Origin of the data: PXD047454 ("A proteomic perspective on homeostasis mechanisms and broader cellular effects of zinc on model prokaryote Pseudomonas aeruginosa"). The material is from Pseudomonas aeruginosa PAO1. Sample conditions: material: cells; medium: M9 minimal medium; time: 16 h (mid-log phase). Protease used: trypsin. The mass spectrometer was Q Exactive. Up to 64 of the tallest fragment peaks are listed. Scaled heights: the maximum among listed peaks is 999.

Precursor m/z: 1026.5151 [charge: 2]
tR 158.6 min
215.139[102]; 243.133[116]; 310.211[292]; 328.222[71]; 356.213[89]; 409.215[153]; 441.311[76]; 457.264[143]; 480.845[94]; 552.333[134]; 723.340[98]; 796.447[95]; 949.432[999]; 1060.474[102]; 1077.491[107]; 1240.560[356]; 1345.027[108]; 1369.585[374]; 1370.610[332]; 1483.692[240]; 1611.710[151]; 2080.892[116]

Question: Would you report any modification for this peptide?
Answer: Modifications to report: none.

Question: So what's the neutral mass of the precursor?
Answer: 2051.016 Da, i.e. (m/z − 1.00728) × 2.

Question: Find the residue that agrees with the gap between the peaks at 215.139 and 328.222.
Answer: Gap of 113.083 observed, consistent with residue mass 113.084 for leucine or isoleucine (L/I).

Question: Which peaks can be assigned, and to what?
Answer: 409.215 = y3 +YAR | 723.340 = y7 | 949.432 = y9 +PE | 1077.491 = y10 +Q | 1240.560 = y11 +Y | 1369.585 = y12 +E | 1611.710 = y14 +EI | 215.139 = b2 +LT | 328.222 = b3 +L | 441.311 = b4 +L | 1060.474 = y10-17 | 310.211 = b3-18 | 552.333 = b5-18 | 243.133 = LE internal | 457.264 = TLLE internal

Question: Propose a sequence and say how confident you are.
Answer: LTLLEIEYQPEAAGDYAR
Posterior probability: 99%

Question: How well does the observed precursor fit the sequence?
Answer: Theoretical m/z = 1026.5178, thus error = -2.7 ppm.